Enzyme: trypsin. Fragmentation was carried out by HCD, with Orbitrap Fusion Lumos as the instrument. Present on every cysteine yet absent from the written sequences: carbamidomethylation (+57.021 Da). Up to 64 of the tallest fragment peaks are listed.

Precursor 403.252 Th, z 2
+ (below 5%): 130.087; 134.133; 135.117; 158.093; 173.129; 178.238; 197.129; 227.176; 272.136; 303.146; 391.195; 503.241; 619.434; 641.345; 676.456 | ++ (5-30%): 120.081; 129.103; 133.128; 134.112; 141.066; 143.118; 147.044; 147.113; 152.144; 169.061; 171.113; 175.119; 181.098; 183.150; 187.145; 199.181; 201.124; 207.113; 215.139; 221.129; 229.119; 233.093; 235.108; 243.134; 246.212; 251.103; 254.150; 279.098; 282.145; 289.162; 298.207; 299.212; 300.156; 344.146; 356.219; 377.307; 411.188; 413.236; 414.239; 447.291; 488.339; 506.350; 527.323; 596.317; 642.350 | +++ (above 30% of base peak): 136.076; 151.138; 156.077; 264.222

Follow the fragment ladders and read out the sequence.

Precursor neutral mass is 804.489 Da (m/z 403.252, charge state 2+).

y ions: C-terminus first, starting mass water plus a proton (19.018):
y1 151.138: +132.120 = K(+4.03)
y2 264.222: +113.084 = L/I
y3 377.307: +113.085 = L/I
y4 506.350: +129.043 = E
y5 619.434: +113.084 = L/I
y6 676.456: +57.022 = G
What remains between the final y ion and the whole peptide (MH+)? 129.04 = E

Calculated mass 804.489 Da; matched peptide EGLELLK(+4.03). Telling L from I takes more than these masses.

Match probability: 0.99
Peak annotations: {"y1": 151.138, "y2": 264.222, "y1-NH3": 134.112, "y1-H2O": 133.128, "y4-H2O": 488.339, "y4": 506.350, "y3": 377.307, "b3-H2O": 282.145, "b2-H2O": 169.061, "y1 isotope": 152.144, "b4-H2O": 411.188, "b3": 300.156, "y2-H2O": 246.212, "internal LEL": 356.219, "y6": 676.456, "y5": 619.434}